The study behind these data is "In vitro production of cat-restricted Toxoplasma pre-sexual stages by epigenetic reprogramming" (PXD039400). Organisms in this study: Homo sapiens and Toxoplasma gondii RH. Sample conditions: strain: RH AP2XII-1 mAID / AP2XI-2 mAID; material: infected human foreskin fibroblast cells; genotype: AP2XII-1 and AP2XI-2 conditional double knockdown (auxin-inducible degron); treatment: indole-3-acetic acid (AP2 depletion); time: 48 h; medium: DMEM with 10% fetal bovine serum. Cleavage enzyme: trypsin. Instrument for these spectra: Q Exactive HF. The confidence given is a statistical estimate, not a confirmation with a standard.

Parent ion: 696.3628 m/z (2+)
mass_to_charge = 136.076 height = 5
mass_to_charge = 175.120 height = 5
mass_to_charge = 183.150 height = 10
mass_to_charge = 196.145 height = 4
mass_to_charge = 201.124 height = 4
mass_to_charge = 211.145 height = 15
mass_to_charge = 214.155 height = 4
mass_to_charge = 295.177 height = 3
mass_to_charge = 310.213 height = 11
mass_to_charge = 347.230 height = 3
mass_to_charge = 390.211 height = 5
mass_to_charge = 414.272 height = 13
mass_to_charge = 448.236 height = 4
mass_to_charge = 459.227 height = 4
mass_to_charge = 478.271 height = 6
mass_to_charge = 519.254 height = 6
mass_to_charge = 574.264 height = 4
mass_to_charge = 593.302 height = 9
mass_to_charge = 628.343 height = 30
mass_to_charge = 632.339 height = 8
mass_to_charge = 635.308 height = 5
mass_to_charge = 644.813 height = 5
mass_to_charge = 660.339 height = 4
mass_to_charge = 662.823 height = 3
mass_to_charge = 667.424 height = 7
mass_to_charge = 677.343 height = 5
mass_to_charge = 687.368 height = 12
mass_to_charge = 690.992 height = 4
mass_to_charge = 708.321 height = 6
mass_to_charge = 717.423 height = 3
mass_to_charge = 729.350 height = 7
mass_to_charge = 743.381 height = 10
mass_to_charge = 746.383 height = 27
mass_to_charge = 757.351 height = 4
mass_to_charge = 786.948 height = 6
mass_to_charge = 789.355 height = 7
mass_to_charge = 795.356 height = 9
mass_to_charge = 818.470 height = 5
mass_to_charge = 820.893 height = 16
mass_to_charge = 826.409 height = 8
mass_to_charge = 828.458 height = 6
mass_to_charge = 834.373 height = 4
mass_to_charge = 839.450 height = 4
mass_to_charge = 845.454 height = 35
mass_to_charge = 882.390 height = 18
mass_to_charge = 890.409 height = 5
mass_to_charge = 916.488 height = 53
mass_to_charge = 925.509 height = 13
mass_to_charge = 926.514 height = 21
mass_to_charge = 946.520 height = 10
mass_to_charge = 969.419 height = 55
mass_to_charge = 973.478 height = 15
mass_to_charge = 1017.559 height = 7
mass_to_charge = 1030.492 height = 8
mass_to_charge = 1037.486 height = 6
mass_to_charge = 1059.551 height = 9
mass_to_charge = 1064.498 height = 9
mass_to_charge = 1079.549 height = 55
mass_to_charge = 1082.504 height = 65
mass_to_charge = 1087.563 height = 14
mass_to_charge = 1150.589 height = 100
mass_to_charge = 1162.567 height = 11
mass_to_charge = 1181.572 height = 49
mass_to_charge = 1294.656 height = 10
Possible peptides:
#1 PLVLSSSDDMTVK (prob. 0.99)
Calculated monoisotopic mass: 1390.7014 Da
Precursor error: +6.9 ppm
Bond coverage: 10 of 12
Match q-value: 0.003
Protein's organism: Toxoplasma gondii
Order not fixed by the main ion series: T11-K13
Ions assigned:
mass_to_charge = 136.076 height = 5 label = ?
mass_to_charge = 175.120 height = 5 label = ?
mass_to_charge = 183.150 height = 10 label = a2
mass_to_charge = 196.145 height = 4 label = ?
mass_to_charge = 201.124 height = 4 label = ?
mass_to_charge = 211.145 height = 15 label = b2
mass_to_charge = 214.155 height = 4 label = ?
mass_to_charge = 295.177 height = 3 label = ?
mass_to_charge = 310.213 height = 11 label = b3
mass_to_charge = 347.230 height = 3 label = y3
mass_to_charge = 390.211 height = 5 label = ?
mass_to_charge = 414.272 height = 13 label = ?
mass_to_charge = 448.236 height = 4 label = ?
mass_to_charge = 459.227 height = 4 label = ?
mass_to_charge = 478.271 height = 6 label = y4
mass_to_charge = 519.254 height = 6 label = ?
mass_to_charge = 574.264 height = 4 label = ?
mass_to_charge = 593.302 height = 9 label = y5
mass_to_charge = 628.343 height = 30 label = ?
mass_to_charge = 632.339 height = 8 label = ?
mass_to_charge = 635.308 height = 5 label = ?
mass_to_charge = 644.813 height = 5 label = ?
mass_to_charge = 660.339 height = 4 label = ?
mass_to_charge = 662.823 height = 3 label = ?
mass_to_charge = 667.424 height = 7 label = ?
mass_to_charge = 677.343 height = 5 label = ?
mass_to_charge = 687.368 height = 12 label = ?
mass_to_charge = 690.992 height = 4 label = ?
mass_to_charge = 708.321 height = 6 label = y6
mass_to_charge = 717.423 height = 3 label = ?
mass_to_charge = 729.350 height = 7 label = ?
mass_to_charge = 743.381 height = 10 label = ?
mass_to_charge = 746.383 height = 27 label = ?
mass_to_charge = 757.351 height = 4 label = ?
mass_to_charge = 786.948 height = 6 label = ?
mass_to_charge = 789.355 height = 7 label = ?
mass_to_charge = 795.356 height = 9 label = y7
mass_to_charge = 818.470 height = 5 label = ?
mass_to_charge = 820.893 height = 16 label = ?
mass_to_charge = 826.409 height = 8 label = ?
mass_to_charge = 828.458 height = 6 label = ?
mass_to_charge = 834.373 height = 4 label = ?
mass_to_charge = 839.450 height = 4 label = ?
mass_to_charge = 845.454 height = 35 label = ?
mass_to_charge = 882.390 height = 18 label = y8
mass_to_charge = 890.409 height = 5 label = ?
mass_to_charge = 916.488 height = 53 label = ?
mass_to_charge = 925.509 height = 13 label = ?
mass_to_charge = 926.514 height = 21 label = ?
mass_to_charge = 946.520 height = 10 label = ?
mass_to_charge = 969.419 height = 55 label = y9
mass_to_charge = 973.478 height = 15 label = ?
mass_to_charge = 1017.559 height = 7 label = ?
mass_to_charge = 1030.492 height = 8 label = ?
mass_to_charge = 1037.486 height = 6 label = ?
mass_to_charge = 1059.551 height = 9 label = ?
mass_to_charge = 1064.498 height = 9 label = y10-H2O
mass_to_charge = 1079.549 height = 55 label = ?
mass_to_charge = 1082.504 height = 65 label = y10
mass_to_charge = 1087.563 height = 14 label = ?
mass_to_charge = 1150.589 height = 100 label = ?
mass_to_charge = 1162.567 height = 11 label = ?
mass_to_charge = 1181.572 height = 49 label = y11
mass_to_charge = 1294.656 height = 10 label = y12